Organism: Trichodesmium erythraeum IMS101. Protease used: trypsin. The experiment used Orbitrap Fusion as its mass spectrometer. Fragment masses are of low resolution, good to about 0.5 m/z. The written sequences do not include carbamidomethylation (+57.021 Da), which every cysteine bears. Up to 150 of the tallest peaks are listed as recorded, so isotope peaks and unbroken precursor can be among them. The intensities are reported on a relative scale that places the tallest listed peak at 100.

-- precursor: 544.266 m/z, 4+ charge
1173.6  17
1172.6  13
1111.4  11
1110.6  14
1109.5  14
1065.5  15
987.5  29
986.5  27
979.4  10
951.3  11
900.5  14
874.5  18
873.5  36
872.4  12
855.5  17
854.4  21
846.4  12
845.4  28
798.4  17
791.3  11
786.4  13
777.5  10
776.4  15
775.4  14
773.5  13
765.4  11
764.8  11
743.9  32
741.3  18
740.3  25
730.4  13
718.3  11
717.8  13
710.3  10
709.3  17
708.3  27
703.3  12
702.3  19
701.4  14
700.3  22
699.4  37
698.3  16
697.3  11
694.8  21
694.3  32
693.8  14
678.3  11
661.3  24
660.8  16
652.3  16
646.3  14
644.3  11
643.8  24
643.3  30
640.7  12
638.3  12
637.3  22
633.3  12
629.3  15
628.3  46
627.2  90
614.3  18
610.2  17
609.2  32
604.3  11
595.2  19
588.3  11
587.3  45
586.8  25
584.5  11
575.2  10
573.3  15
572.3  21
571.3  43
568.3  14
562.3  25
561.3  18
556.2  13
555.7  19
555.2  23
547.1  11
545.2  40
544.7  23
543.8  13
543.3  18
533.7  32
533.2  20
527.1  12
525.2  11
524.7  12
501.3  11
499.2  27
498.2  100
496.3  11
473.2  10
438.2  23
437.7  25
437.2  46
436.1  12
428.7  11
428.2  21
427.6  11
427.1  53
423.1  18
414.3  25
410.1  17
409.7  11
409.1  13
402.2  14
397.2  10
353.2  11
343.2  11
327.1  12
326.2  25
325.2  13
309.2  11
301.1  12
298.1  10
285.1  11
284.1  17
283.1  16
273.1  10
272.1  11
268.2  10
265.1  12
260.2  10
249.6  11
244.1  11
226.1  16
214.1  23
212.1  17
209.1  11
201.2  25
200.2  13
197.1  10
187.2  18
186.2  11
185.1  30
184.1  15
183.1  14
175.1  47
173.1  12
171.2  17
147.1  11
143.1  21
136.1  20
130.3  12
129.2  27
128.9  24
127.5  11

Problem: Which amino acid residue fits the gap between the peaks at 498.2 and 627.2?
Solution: The residue mass of glutamate (E) is 129.0, which matches the gap of 129.0.

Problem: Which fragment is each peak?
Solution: y1+ +R = 175.1 | y3+ +HD = 427.1 | y4+ +A = 498.2 | y5+ +E = 627.2 | y6+ +L = 740.3 | y7+ +N = 854.4 | y9+ +PN = 1065.5 | y9++ = 533.7 | b2+ +GD = 173.1 | b3+ +K = 301.1 | b4+ +L = 414.3 | b5+ +F = 561.3 | b6+ +F = 708.3 | b7+ +H = 845.4 | b9+ +YT = 1109.5 | b9++ = 555.2 | b11++ +PN = 660.8 | b12++ +N = 717.8 | y3-H2O+ = 409.1 | y3-NH3+ = 410.1 | y5-H2O+ = 609.2 | b3-H2O+ = 283.1 | b3-NH3+ = 284.1 | imm(Y) = 136.1 | y4+ isotope = 499.2 | y5+ isotope = 628.3 | b7+ isotope = 846.4

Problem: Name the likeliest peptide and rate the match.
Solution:
1. GDKLFFHYTPNNLEAHDR (prob. 0.99)

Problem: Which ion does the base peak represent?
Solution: The m/z 498.2 peak is y4+, meaning the last 4 residues (AHDR), charge 1+.